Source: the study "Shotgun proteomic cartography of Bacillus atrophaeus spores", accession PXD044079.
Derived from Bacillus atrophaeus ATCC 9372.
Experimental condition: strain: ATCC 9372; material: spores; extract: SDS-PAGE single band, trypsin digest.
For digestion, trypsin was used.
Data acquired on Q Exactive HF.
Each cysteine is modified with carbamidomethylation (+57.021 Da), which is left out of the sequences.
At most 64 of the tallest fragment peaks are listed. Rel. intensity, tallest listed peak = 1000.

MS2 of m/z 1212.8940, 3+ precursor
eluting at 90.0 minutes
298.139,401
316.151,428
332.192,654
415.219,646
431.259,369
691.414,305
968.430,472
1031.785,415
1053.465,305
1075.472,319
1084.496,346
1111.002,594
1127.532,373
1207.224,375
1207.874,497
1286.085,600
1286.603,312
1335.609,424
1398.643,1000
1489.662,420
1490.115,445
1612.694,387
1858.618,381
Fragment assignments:
332.19 y3+ +GQK
431.26 y4+ +V
691.41 y6+ +FI
1398.64 y13+
1489.66 y29++
316.15 b3+ +DSL
415.22 b4+ +V
1084.50 b21++
298.14 b3-H2O+
1075.47 b21-H2O++
1111.00 b22-H2O++
1207.22 precursor-NH3+++
Proposed peptide: DSLVMLGDHVTTDAGTGCVHTAPGHGEDDFIVGQK (uncertain, 60%)
Observed mass: 3635.660 Da